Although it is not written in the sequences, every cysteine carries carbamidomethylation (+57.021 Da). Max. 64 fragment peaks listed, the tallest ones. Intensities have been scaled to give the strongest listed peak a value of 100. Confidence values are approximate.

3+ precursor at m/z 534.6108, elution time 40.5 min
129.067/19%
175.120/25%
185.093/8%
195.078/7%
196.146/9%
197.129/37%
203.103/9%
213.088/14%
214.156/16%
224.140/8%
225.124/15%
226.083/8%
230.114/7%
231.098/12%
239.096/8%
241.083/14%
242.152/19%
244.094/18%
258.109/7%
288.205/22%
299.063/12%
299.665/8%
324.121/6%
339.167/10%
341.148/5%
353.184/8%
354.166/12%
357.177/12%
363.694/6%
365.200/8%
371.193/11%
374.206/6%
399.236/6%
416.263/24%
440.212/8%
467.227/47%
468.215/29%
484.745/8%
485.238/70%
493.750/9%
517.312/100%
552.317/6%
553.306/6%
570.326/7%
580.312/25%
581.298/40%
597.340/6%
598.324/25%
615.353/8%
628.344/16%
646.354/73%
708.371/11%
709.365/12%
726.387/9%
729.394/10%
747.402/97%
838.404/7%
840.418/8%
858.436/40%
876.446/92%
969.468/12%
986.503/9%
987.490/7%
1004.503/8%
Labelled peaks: y1 at 175.120, ET-CO internal at 203.103, ET-H2O internal at 213.088, a2 at 214.156, b2-H2O at 224.140, b2-NH3 at 225.124, EN-H2O internal at 226.083, TQ internal at 230.114, ET internal at 231.098, b2 at 242.152, EN internal at 244.094, QE internal at 258.109, y2 at 288.205, IEN-H2O internal at 339.167, b3-H2O at 353.184, b3-NH3 at 354.166, IEN internal at 357.177, y6-H2O++ at 365.200, b3 at 371.193, y6++ at 374.206, y3-NH3 at 399.236, y3 at 416.263, b4-H2O at 467.227, b4-NH3 at 468.215, b4 at 485.238, y8-H2O++ at 493.750, y4 at 517.312, a5 at 570.326, b5-H2O at 580.312, b5-NH3 at 581.298, b5 at 598.324, y5-H2O at 628.344, y5 at 646.354, b6-H2O at 708.371, b6 at 726.387, y6-H2O at 729.394, y6 at 747.402, b7-NH3 at 838.404, y7-H2O at 858.436, y7 at 876.446, y8-H2O at 986.503, y8 at 1004.503
Interpretation: QIENLQETETQLR
Estimated confidence: 99%
Modifications: none
Explained intensity: 82%
Backbone bonds with an ion: 11 of 12
Protein match: Synaptonemal complex protein 1 (SYCP1, Q15431)
Organism: Homo sapiens
Order not fixed by the main ion series: Q1-I2

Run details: The sample was obtained from Homo sapiens. Digestion of the proteins employed trypsin. The fragmentation method was HCD.